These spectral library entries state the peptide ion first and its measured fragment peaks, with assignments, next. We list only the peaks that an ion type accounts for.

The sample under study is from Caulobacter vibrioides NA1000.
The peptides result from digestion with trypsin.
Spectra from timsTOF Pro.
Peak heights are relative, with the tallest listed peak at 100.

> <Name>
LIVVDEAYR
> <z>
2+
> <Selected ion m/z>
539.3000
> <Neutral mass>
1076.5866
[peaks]
199.181		1 a2
227.177		8 b2
316.113		2 internal DEA
321.153		4 y2-NH3
326.244		3 b3
392.188		2 y3-NH3
409.216		5 y3
443.213		2 internal VVDE
479.173		1 internal DEAY
521.239		1 y4-NH3
635.284		3 y5-H2O
636.258		1 y5-NH3
653.287		56 y5
734.354		1 y6-H2O
735.341		2 y6-NH3
752.355		79 y6
851.425		100 y7
964.503		15 y8
$$$$
P(correct): 99%

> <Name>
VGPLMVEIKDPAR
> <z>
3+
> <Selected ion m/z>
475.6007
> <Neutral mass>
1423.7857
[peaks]
231.115		5 internal MV
268.163		25 internal GPL
293.666		3 y5++
326.183		16 y3-NH3
342.186		17 internal PLM
343.208		100 y3
360.158		18 internal MVE
367.235		5 b4
399.202		9 internal GPLM
440.225		3 y4-H2O
441.249		4 internal PLMV
458.236		46 y4
464.265		18 y8++
470.278		3 a5
498.273		11 b5
570.294		17 internal PLMVE
586.327		94 y5
634.855		14 y11++
663.363		24 y12++
663.867		25 y12++ 13C
683.382		5 internal PLMVEI
699.414		52 y6
810.449		6 y7-H2O
828.455		100 y7
927.525		44 y8
1041.539		3 y9-NH3
1058.563		96 y9
1268.700		26 y11
$$$$
P(correct): 99%

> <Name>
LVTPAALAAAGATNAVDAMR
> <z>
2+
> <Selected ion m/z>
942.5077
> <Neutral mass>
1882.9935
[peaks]
306.155		14 y2
353.216		37 internal PAAL
411.257		18 b4
424.255		29 internal PAALA
482.301		8 b5
492.220		52 y4
495.293		11 internal PAALAA
553.333		15 b6
666.421		53 b7
737.464		11 b8
776.894		18 y17-H2O++
785.904		14 y17++
808.501		28 b9
877.420		26 y8
879.538		9 b10
948.460		25 y9
988.455		10 y10-NH3
1005.475		100 y10
1076.509		24 y11
1147.554		30 y12
1218.584		24 y13
1671.853		29 y18
$$$$
P(correct): 99%

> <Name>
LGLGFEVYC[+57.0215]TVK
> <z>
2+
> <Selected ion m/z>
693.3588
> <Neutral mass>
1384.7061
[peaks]
228.135		8 internal GLG
284.196		3 b3
313.223		7 a4
318.180		4 internal LGF
334.140		18 internal GFE
341.219		15 b4
347.227		8 y3
375.201		19 internal GLGF
433.206		11 internal GFEV
507.259		47 y4
589.332		13 a6
608.307		16 y10++
617.327		22 b6
628.310		4 y11-NH3++
670.319		100 y5
684.351		15 precursor-H2O++
769.390		74 y6
880.419		8 y7-H2O
898.433		99 y7
1045.499		53 y8
1102.521		96 y9
1215.606		4 y10
1272.628		13 y11
1385.716		61 precursor
$$$$
P(correct): 99%